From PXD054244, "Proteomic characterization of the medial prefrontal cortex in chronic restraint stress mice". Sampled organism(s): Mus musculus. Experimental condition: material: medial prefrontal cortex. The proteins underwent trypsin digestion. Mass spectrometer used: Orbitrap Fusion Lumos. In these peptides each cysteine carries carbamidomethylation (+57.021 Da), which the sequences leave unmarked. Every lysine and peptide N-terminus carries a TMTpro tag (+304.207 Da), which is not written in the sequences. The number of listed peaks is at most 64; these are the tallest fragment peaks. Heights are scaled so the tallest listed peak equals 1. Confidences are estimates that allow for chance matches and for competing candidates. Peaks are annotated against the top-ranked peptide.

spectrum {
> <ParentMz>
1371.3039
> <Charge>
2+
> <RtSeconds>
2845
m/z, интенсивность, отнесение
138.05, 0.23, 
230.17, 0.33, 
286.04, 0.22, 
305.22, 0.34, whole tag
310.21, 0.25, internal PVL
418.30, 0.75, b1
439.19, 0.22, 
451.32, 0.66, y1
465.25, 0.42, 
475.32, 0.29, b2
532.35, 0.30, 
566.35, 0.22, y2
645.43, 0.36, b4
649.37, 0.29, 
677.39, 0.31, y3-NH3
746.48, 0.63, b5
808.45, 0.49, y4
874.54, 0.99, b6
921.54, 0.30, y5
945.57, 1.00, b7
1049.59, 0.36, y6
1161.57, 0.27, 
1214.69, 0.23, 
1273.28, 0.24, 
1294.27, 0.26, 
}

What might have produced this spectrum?
LGGLTQAPGNPVLAVQINQDK
Reliability: 0.99

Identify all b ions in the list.
b1, b2, b4, b5, b6 and b7.

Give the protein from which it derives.
Splicing factor U2AF 65 kDa subunit (U2af2, P26369), residues 175 to 195.

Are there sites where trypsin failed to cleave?
No, none.

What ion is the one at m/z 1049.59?
The ion observed at m/z 1049.59 is y6. It represents the last 6 residues (QINQDK), charge 1+.